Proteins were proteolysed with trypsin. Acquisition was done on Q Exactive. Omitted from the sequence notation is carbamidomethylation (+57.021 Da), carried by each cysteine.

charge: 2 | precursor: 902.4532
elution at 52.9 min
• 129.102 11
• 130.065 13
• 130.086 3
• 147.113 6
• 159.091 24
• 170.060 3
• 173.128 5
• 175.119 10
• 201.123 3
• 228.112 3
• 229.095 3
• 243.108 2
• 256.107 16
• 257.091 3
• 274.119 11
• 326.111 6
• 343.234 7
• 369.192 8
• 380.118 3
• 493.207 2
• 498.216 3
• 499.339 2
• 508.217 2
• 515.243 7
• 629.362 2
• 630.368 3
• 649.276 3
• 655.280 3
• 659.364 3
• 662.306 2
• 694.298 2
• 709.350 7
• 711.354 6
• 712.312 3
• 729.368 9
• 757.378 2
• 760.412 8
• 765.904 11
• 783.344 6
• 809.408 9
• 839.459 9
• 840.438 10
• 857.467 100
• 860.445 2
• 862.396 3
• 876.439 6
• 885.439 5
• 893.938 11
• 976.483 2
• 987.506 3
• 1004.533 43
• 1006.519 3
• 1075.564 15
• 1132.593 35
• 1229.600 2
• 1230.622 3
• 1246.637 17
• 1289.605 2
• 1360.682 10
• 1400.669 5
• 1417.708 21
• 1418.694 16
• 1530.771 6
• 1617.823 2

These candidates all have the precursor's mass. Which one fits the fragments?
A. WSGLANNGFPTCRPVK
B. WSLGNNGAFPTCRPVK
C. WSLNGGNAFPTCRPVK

Option B, WSLGNNGAFPTCRPVK.

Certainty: confident
Fragment ions: [(129.102, "y1-H2O"), (130.086, "y1-NH3"), (147.113, "y1"), (159.091, "imm(W)"), (173.128, "int SL-CO"), (201.123, "int SL"), (229.095, "int NN"), (243.108, "int NGA"), (256.107, "b2-H2O"), (274.119, "b2"), (343.234, "y3"), (369.192, "b3-H2O"), (499.339, "y4"), (515.243, "int PTCR"), (655.280, "b6-NH3"), (659.364, "y5"), (709.350, "y13++"), (712.312, "b7-NH3"), (757.378, "y14-NH3++"), (760.412, "y6"), (765.904, "y14++"), (783.344, "b8-NH3"), (809.408, "y15++"), (839.459, "y7-H2O"), (840.438, "y7-NH3"), (857.467, "y7"), (893.938, "prec-NH3++"), (987.506, "y8-NH3"), (1004.533, "y8"), (1075.564, "y9"), (1132.593, "y10"), (1229.600, "y11-NH3"), (1246.637, "y11"), (1360.682, "y12"), (1400.669, "y13-NH3"), (1417.708, "y13"), (1530.771, "y14"), (1617.823, "y15")]